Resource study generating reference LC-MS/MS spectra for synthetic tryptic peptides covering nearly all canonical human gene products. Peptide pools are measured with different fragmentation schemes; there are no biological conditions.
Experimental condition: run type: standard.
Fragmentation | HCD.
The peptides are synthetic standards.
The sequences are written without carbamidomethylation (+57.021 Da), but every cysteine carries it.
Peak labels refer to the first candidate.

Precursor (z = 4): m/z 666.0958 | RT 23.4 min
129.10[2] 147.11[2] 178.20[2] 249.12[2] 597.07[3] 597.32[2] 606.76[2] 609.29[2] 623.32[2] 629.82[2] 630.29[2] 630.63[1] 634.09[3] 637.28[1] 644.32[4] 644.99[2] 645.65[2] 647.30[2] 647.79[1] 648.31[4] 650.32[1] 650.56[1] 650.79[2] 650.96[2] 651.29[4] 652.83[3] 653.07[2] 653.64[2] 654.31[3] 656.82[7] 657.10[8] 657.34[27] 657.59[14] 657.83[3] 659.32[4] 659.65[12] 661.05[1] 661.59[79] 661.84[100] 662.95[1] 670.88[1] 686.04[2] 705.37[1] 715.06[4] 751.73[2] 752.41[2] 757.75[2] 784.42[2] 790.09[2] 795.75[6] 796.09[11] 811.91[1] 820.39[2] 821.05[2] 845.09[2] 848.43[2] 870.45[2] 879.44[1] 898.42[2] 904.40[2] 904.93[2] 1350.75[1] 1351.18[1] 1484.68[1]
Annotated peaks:
ion	m/z
y1	147.11
y11++	670.88
y17+++	686.04
y18+++	715.06
y19+++	757.75
y20+++	795.75
y20++++	597.07
y1-H2O	129.10
a2	249.12
prec-H2O++++	661.59
prec-NH3++++	661.84
y20++++ isotope	597.32
y20+++ isotope	796.09
Interpretation: EFNQSSHLQIHQRIHTGEKPFK (prob. 90%)
Molecular formula: C118H181N37O34
Mass error: -1.2 ppm
Neutral mass: 2660.354 Da
Residues the ladder does not order: E1-F2, S6-H11, Q12-F21